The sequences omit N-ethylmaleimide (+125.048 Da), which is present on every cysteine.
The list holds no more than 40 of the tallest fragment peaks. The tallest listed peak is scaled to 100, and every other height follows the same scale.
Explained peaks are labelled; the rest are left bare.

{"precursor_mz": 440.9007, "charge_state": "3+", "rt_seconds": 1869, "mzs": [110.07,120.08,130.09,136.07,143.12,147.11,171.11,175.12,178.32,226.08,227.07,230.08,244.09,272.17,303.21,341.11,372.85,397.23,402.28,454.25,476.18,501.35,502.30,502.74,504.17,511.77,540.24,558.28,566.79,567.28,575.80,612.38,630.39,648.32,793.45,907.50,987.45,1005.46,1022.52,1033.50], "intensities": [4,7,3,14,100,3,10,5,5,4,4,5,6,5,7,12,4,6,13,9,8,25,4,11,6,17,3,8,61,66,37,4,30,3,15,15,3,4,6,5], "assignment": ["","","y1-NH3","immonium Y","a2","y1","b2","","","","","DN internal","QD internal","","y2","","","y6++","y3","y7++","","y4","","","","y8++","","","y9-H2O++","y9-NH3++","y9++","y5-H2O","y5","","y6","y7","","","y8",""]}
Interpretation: GIQDNYEVVRK, 99%
Molecular formula: C57H93N17O19
Calculated monoisotopic mass: 1319.6834 Da
Error: -2.3 ppm
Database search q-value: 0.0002
Observed mass: 1319.680 Da
Peptide ends: one end was not made by the enzyme
Residues the ladder does not order: G1-I2

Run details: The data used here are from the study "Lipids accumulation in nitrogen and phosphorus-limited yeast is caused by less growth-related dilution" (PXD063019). The study covers Yarrowia lipolytica and Rhodotorula toruloides. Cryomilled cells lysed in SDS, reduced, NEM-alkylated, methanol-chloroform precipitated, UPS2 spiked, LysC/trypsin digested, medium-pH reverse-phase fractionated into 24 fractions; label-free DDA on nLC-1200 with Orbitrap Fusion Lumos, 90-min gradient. Recorded for this sample: strain: IFO0880; material: cells; method: label-free data-dependent acquisition, Orbitrap Fusion Lumos. Proteolysis was carried out with trypsin. Fragment ions were generated by HCD.